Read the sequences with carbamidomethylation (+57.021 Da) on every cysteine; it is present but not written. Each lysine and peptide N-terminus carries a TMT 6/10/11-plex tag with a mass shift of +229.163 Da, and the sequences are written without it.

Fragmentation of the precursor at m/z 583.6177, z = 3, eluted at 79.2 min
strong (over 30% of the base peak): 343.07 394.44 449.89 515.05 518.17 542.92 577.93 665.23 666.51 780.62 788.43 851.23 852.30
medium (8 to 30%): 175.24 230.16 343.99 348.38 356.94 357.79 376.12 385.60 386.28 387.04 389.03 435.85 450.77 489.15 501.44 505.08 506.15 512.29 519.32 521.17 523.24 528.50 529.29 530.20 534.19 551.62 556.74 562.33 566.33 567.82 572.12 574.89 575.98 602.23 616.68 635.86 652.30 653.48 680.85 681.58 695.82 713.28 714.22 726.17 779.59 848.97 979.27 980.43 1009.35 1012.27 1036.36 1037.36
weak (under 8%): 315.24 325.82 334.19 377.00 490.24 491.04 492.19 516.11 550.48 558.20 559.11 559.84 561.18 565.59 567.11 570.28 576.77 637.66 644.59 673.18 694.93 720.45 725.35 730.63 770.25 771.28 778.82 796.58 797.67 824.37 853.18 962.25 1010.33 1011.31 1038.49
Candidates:
1) MQSHGQWFEVDR, almost certain
Intensity explained: 32%; Observed mass: 1747.831 Da
Ion assignments:
385.60	b(5)++
389.03	y(3)
449.89	b(6)++
489.15	b(2)
518.17	y(4)
519.32	y(4) isotope
542.92	b(7)++
558.20	b(3)-H2O
559.11	b(3)-NH3
577.93	precursor-H2O+++
665.23	y(5)
680.85	b(9)++
694.93	y(11)++
713.28	b(4)
770.25	b(5)
851.23	y(6)
979.27	y(7)
1036.36	y(8)

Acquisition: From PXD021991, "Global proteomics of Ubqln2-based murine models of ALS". Species listed for the study: Homo sapiens and Mus musculus. Conditions of this sample: material: hippocampus; tmt channels: Ubqln2 knockout and wild type littermates mixed; method: TMT10-plex SPS-MS3, Orbitrap Fusion; fraction: 6. The protease used was trypsin. Precursors were fragmented using CID. The fragment scans are low resolution (about ±0.5 m/z).